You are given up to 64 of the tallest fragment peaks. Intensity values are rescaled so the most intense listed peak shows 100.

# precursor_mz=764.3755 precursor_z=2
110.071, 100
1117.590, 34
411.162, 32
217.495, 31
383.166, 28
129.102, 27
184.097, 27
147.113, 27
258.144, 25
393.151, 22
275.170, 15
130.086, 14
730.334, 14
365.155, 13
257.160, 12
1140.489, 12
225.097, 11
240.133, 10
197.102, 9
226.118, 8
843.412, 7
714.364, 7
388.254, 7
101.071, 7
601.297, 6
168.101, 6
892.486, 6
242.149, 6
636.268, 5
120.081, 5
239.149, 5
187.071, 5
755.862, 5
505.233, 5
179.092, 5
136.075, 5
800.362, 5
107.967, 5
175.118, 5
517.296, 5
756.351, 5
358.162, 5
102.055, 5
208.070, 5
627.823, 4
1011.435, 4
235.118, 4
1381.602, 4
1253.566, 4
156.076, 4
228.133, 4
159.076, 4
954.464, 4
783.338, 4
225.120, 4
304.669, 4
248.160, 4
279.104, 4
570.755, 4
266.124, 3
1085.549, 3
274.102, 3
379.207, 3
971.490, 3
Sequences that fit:
1) DASHPQFK[Succinyl]EIQK, 99%
Mods: succinylation on K8
Precursor error: -0.0 ppm
Cleavages seen: 9 of 11
Observed mass: 1526.736 Da
Residues whose order the peaks leave open: D1-A2, P5-Q6
Peak assignments:
101.071  Imm-Q
102.055  Imm-E
110.071  Imm-H
120.081  Imm-F
129.102  y1-H2O
130.086  y1-NH3
147.113  y1
159.076  a2
187.071  b2
197.102  internal SH-CO
225.097  internal SH
226.118  internal PQ
235.118  internal HP
242.149  internal IQ
257.160  y2-H2O
258.144  y2-NH3
274.102  b3
275.170  y2
358.162  internal K[Succinyl]E
383.166  b7-H2O++
388.254  y3
393.151  b4-H2O
411.162  b4
517.296  y4
570.755  b9++
601.297  internal PQFK[Succinyl]
627.823  y9++
636.268  b6
730.334  internal PQFK[Succinyl]E
755.862  prec-NH3++
783.338  b7
892.486  y6
1011.435  b8
1117.590  y8
1140.489  b9
1253.566  b10

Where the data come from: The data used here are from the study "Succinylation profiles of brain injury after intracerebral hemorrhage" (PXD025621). The biological source of the sample is Mus musculus. Brain tissue lysed in urea buffer with nicotinamide and trichostatin A, trypsin-digested, succinyllysine peptides enriched with antibody beads, C18 ZipTip desalting; EASY-nLC 1200 reverse-phase gradient, Q Exactive HF(-X) data-dependent HCD, label-free quantification. Conditions of this sample: strain: C57BL/6; material: brain tissue; treatment: sham (saline injection); time: 3 days after surgery; extract: succinyllysine-enriched peptides. For digestion, trypsin was used. Instrument = Q Exactive HF; fragmentation = HCD.